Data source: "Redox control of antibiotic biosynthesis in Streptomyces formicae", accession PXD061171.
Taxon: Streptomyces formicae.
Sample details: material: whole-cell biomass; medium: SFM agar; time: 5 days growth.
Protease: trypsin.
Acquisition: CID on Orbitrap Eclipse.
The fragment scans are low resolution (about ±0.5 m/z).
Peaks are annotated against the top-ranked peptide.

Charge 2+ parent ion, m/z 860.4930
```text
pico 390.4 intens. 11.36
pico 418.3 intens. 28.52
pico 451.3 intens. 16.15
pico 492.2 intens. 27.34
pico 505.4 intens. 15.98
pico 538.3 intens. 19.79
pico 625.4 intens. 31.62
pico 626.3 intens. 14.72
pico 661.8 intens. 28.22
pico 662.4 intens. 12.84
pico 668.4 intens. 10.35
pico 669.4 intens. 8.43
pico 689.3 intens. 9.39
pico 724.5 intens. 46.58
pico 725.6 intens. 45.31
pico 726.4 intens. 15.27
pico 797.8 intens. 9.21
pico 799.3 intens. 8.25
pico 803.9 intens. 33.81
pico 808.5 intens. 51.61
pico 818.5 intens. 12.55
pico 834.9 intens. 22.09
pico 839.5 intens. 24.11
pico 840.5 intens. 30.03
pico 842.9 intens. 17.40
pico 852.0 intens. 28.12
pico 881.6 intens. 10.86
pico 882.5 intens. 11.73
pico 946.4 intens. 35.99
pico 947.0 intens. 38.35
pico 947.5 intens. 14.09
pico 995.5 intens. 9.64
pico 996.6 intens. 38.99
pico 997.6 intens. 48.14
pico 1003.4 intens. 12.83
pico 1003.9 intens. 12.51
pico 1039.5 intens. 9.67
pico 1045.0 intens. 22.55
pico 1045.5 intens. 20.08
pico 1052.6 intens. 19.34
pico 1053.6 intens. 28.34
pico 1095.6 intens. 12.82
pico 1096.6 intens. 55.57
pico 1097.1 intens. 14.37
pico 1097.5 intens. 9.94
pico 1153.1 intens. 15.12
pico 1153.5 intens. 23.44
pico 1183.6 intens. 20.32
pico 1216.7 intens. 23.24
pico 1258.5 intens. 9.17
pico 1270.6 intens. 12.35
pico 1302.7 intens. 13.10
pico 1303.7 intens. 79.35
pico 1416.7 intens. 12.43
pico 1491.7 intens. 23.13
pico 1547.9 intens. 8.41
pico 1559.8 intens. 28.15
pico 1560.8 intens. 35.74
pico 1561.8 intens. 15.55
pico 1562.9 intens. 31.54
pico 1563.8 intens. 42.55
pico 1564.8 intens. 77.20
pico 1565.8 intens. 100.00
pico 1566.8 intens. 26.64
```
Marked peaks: 451.3 y1 +K[+304.2071] | 538.3 y2 +S | 625.4 y3 +S | 724.5 y4 +V | 839.5 y5 +D | 995.5 y7 +GV | 1052.6 y8 +G | 1302.7 y10 +SY | 418.3 b1 +[+304.2071]-L | 505.4 b2 +S | 668.4 b3 +Y | 881.6 b6 +GGV | 996.6 b7 +D | 1095.6 b8 +V | 390.4 a1 | 626.3 y3 M+1
Putative peptide: [+304.2071]-LSYGGVDVSSK[+304.2071]
Match probability: 0.99
Mass error: +0.8 ppm | Intensity explained: 20% | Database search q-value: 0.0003 | Order not fixed by the main ion series: G5-V6